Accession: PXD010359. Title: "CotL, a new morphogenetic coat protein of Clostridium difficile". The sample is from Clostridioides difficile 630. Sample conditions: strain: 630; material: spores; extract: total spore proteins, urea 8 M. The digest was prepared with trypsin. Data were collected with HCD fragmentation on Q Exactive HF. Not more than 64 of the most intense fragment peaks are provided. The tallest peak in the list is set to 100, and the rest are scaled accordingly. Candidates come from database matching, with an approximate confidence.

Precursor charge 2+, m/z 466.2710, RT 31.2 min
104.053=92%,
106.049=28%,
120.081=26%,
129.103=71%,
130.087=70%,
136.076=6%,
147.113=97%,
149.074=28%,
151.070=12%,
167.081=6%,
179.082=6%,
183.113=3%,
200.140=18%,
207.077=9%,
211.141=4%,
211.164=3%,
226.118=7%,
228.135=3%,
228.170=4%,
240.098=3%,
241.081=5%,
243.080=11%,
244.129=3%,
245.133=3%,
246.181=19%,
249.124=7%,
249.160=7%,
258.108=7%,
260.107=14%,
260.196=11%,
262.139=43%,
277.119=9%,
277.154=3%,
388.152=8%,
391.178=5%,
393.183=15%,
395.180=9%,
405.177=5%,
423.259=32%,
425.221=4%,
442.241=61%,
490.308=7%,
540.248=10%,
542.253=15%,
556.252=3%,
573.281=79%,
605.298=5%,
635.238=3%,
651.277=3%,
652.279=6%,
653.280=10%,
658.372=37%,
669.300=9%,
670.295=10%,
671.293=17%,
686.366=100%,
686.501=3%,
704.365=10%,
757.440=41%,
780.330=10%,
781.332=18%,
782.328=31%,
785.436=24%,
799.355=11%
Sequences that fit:
1) RAVDMLVK | 85%
Chemical formula: C40H74N12O11S
Calculated monoisotopic mass: 930.5321 Da
Intensity explained: 57%
Bonds covered: 4 of 7
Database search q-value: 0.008
Stretches of unproven order: R1-D4
Annotation:
ion	m/z
imm. M	104.053
y1-H2O	129.103
y1-NH3	130.087
y1	147.113
y2-H2O	228.170
int. ML	245.133
y2	246.181
b4	442.241
y4	490.308
b5-NH3	556.252
b5	573.281
a6	658.372
b6	686.366
a7	757.440
b7	785.436